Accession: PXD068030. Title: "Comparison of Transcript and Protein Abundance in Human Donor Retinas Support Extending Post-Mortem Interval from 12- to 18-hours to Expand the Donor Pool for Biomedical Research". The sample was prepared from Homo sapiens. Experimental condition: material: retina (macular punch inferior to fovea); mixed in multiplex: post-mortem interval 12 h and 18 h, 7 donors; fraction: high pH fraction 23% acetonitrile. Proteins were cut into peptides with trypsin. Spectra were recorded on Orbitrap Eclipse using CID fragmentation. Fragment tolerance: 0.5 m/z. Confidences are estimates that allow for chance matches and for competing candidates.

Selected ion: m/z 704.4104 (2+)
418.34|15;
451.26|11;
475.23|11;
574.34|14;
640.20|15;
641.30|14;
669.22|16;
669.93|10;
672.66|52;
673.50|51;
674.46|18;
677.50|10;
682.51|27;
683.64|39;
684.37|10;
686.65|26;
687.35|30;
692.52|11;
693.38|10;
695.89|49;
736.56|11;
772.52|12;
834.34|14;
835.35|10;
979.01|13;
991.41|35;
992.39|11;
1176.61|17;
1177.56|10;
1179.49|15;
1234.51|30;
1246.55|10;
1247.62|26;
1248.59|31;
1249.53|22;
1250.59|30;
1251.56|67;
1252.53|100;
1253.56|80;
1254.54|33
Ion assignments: [(834.34, "y8"), (475.23, "b2 +(+304.21)-GL"), (574.34, "b3 +V"), (772.52, "b5 +VV"), (1176.61, "b9"), (1177.56, "b9 13C")]
Proposed sequence: (+304.21)-GLVVVTSSEGR
Confidence: leaning, 70%
Neutral mass: 1406.806 Da